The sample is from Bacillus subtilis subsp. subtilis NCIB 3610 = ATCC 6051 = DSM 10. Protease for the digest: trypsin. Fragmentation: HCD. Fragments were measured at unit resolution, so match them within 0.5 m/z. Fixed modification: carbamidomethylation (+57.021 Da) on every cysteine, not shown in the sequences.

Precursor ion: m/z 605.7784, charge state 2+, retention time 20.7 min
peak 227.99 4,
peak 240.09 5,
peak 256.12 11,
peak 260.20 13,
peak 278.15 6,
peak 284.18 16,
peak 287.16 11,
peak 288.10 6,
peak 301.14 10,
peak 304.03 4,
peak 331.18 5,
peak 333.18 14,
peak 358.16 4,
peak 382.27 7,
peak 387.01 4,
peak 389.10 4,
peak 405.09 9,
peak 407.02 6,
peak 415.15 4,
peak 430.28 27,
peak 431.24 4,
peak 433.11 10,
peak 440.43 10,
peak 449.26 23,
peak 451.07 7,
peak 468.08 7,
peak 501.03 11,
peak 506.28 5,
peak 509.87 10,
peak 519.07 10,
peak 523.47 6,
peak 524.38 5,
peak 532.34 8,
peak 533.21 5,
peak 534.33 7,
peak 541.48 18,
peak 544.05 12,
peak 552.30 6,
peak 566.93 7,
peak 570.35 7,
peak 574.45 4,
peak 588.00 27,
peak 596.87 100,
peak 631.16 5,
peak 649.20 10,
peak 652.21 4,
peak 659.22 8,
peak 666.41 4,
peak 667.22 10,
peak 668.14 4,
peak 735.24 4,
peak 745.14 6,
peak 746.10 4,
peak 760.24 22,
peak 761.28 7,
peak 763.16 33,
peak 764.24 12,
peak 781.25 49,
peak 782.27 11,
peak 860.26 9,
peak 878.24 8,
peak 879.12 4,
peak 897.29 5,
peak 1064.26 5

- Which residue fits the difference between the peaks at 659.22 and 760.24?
  Measured gap 101.02 versus residue mass 101.05: a match to threonine (T).

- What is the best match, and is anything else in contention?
    [-17.0265]-QTTHTDNPWK, firm, 99%

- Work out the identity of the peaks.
  333.18 (y2); 430.28 (y3); 544.05 (y4); 659.22 (y5); 760.24 (y6); 897.29 (y7); 449.26 (y7++); 451.07 (b4); 552.30 (b5); 667.22 (b6); 781.25 (b7); 878.24 (b8); 1064.26 (b9); 433.11 (b4-H2O); 534.33 (b5-H2O); 649.20 (b6-H2O); 763.16 (b7-H2O); 860.26 (b8-H2O); 596.87 (prec-H2O++); 431.24 (y3 iso1); 668.14 (b6 iso1); 761.28 (y6 iso1); 782.27 (b7 iso1); 879.12 (b8 iso1)

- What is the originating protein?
  Uncharacterized protein YybN (yybN, P37490), residues 56 to 65.

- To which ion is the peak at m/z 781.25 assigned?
  That peak, m/z 781.25, is b7: the first 7 residues (QTTHTDN), charge 1+.

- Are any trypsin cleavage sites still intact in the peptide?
  Count: 0.